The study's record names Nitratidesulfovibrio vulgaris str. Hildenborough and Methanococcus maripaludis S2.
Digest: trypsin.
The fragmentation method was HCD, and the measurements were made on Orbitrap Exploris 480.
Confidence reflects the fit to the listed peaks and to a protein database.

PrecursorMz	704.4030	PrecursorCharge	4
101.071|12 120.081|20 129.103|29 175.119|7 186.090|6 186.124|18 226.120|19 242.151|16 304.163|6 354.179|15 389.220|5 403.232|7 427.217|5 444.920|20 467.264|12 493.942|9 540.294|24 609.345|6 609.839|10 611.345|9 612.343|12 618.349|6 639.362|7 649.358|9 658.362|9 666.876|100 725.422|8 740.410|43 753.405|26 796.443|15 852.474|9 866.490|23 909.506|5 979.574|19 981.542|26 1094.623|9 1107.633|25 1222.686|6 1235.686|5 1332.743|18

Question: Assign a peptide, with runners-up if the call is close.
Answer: GKPLSELAGQLQLFPQQLINVHVER (confident)

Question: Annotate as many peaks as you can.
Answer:
y11++: 666.88
y12++: 740.41
y6+: 753.41
b10+: 981.54
y9+: 1107.63
y4+: 540.29
y7+: 866.49
imm(F): 120.08
y11+++: 444.92
y8+: 979.57
PQ internal: 226.12
b2+: 186.12
y11+: 1332.74
b5++: 242.15
PQQ internal: 354.18
PQQL internal: 467.26
b6+: 612.34
imm(Q): 101.07
y10-NH3++: 609.84
PLSELA internal: 611.35
y14-NH3++: 852.47
y12+++: 493.94
b11+: 1094.62
y11-NH3++: 658.36
b7+: 725.42
y5+: 639.36
y1+: 175.12
y3+: 403.23
b12+: 1222.69
y10-H2O++: 609.35
GQ internal: 186.09
y10++: 618.35
y2+: 304.16
QLF internal: 389.22
y10+: 1235.69
b17-H2O++: 909.51

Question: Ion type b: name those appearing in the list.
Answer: b2, b5, b6, b7, b10, b11 and b12.

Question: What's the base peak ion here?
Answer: The ion observed at m/z 666.876 is y11++. It represents the last 11 residues (PQQLINVHVER), charge 2+.